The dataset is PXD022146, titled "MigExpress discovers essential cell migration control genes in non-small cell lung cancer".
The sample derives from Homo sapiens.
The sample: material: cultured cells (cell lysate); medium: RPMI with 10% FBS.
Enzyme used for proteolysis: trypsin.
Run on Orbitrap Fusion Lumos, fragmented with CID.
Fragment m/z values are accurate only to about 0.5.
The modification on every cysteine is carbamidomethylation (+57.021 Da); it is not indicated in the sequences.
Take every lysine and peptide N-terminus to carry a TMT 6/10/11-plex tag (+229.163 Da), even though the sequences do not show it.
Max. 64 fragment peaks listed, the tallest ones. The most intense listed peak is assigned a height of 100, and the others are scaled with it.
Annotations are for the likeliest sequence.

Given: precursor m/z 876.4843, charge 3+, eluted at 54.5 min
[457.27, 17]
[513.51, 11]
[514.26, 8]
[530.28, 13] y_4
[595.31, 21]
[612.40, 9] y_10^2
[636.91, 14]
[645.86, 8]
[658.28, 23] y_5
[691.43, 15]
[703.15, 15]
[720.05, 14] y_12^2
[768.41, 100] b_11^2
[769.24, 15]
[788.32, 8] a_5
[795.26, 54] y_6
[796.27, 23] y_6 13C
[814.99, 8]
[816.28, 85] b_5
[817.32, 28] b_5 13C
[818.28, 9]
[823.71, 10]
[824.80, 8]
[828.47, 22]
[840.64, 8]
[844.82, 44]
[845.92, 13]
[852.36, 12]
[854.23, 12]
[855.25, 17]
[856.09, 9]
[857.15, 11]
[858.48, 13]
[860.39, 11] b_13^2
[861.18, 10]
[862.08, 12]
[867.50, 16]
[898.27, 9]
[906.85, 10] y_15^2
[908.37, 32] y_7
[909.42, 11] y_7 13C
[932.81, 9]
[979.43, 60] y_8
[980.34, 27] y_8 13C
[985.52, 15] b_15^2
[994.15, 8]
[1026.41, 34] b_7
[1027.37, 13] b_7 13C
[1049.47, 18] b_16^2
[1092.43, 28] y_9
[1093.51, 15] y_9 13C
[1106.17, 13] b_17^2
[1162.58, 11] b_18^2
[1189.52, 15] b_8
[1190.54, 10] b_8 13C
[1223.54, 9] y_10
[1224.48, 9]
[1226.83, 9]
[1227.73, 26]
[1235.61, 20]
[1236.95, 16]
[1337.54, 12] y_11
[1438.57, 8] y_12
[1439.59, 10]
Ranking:
1. IEACLPLYTNMIALHQLLER (confident)
Mods: only the fixed ones
Precursor mass error: +5.1 ppm
Explained intensity: 60%
Backbone bonds with an ion: 13 of 19
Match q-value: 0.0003
Species: Homo sapiens